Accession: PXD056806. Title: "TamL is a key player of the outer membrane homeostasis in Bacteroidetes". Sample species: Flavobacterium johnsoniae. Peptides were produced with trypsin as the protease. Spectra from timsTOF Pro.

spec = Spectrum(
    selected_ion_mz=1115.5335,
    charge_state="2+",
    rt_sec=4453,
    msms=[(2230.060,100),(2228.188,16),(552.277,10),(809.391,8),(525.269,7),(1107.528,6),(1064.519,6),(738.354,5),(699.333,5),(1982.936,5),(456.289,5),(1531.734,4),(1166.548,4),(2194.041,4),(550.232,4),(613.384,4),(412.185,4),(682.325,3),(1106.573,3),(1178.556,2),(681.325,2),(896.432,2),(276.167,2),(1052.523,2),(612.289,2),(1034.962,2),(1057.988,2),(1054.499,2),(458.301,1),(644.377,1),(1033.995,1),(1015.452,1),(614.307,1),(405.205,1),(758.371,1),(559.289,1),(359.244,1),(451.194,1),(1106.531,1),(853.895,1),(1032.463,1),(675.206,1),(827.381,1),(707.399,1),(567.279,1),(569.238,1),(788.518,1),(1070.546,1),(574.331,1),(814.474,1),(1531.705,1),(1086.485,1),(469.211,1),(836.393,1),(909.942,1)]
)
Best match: FTYISSPQQNPASAWFETR (0.99)
PTMs: none; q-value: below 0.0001; Protein: Starch-binding associating with outer membrane (SAMN05444388_11435, A0A1M5UL23); Position in protein: 240-258; Taxon: Flavobacterium johnsoniae; Neutral mass: 2229.052 Da; Residues whose order the peaks leave open: F1-Y3, P7-Q9, P11-A12, T18-R19
Interpreted peaks:
ion	m/z
y2	276.17
y3	405.21
y4	552.28
y5	738.35
y6	809.39
y7	896.43
y9	1064.52
y10	1178.56
y13	1531.73
y16^2	909.94
b3	412.19
b4	525.27
b6	699.33
b9	1052.52
b10	1166.55
b6-H2O	681.33
precursor-H2O^2	1106.53
precursor	2230.06